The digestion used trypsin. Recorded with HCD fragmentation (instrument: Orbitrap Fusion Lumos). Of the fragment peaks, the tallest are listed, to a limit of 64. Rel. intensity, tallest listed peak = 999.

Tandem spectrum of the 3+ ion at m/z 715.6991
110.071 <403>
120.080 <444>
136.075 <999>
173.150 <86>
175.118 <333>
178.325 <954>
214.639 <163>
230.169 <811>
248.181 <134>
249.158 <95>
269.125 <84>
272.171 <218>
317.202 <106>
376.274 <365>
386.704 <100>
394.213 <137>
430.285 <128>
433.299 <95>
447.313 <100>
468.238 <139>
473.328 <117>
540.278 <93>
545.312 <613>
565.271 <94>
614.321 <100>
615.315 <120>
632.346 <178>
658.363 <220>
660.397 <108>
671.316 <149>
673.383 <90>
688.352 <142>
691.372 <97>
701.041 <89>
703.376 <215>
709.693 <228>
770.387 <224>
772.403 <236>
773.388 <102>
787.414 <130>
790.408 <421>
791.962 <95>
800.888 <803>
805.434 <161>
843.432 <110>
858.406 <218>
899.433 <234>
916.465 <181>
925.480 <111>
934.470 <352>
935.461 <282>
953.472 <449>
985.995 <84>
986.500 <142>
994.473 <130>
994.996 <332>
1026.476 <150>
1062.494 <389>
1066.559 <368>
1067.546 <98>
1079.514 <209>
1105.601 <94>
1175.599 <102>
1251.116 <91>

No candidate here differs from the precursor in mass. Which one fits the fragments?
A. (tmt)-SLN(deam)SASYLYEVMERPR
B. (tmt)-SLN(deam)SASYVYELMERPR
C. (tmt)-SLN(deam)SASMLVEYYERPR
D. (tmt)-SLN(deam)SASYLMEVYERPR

It's A: (tmt)-SLN(deam)SASYLYEVMERPR.

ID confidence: 0.99
Annotation: [(136.075, "imm Y"), (175.118, "y1"), (214.639, "y3²⁺"), (230.169, "cleaved tag"), (272.171, "y2"), (317.202, "b1"), (394.213, "y6²⁺"), (430.285, "b2"), (545.312, "b3"), (615.315, "b4-NH3"), (632.346, "b4"), (671.316, "y5-NH3"), (688.352, "y5"), (703.376, "b5"), (709.693, "precursor-H2O³⁺"), (770.387, "y6-NH3"), (772.403, "b6-H2O"), (773.388, "b6-NH3"), (787.414, "y6"), (790.408, "b6"), (800.888, "y13²⁺"), (858.406, "y14²⁺"), (899.433, "y7-NH3"), (916.465, "y7"), (925.480, "a7"), (935.461, "b7-H2O"), (953.472, "b7"), (985.995, "b15²⁺"), (986.500, "b15²⁺ isotope"), (1062.494, "y8-NH3"), (1066.559, "b8"), (1079.514, "y8"), (1175.599, "y9-NH3")]